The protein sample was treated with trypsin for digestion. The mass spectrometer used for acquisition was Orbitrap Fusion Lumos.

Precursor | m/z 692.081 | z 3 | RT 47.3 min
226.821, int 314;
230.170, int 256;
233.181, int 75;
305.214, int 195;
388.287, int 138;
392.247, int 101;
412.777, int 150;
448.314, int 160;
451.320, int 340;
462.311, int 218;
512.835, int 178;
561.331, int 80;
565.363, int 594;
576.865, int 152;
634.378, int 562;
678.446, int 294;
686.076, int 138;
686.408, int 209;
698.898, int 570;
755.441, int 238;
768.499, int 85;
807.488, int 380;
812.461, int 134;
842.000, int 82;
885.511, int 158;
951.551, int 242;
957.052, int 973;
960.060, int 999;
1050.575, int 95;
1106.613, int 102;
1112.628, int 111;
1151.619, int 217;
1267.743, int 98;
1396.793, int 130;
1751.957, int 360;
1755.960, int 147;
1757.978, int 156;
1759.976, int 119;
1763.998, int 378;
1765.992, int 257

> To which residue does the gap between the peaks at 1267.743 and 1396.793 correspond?
The spacing comes out at 129.050. That corresponds to glutamate (E), residue mass 129.043.

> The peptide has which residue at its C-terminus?
Lysine, i.e. K.

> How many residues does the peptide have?
10 amino acid residues.

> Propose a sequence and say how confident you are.
[TMTpro]-SK[TMTpro]VTQDEINK[TMTpro]
Posterior probability: 0.99

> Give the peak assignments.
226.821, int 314 [?];
230.170, int 256 [?];
233.181, int 75 [?];
305.214, int 195 [intact tag];
388.287, int 138 [?];
392.247, int 101 [b1];
412.777, int 150 [b2²⁺];
448.314, int 160 [?];
451.320, int 340 [y1];
462.311, int 218 [b3²⁺];
512.835, int 178 [b4²⁺];
561.331, int 80 [?];
565.363, int 594 [y2];
576.865, int 152 [b5²⁺];
634.378, int 562 [b6²⁺];
678.446, int 294 [y3];
686.076, int 138 [precursor-H2O³⁺];
686.408, int 209 [precursor-NH3³⁺];
698.898, int 570 [b7²⁺];
755.441, int 238 [b8²⁺];
768.499, int 85 [?];
807.488, int 380 [y4];
812.461, int 134 [b9²⁺];
842.000, int 82 [y9²⁺];
885.511, int 158 [?];
951.551, int 242 [?];
957.052, int 973 [?];
960.060, int 999 [?];
1050.575, int 95 [y6];
1106.613, int 102 [?];
1112.628, int 111 [?];
1151.619, int 217 [y7];
1267.743, int 98 [b6];
1396.793, int 130 [b7];
1751.957, int 360 [?];
1755.960, int 147 [?];
1757.978, int 156 [?];
1759.976, int 119 [?];
1763.998, int 378 [?];
1765.992, int 257 [?]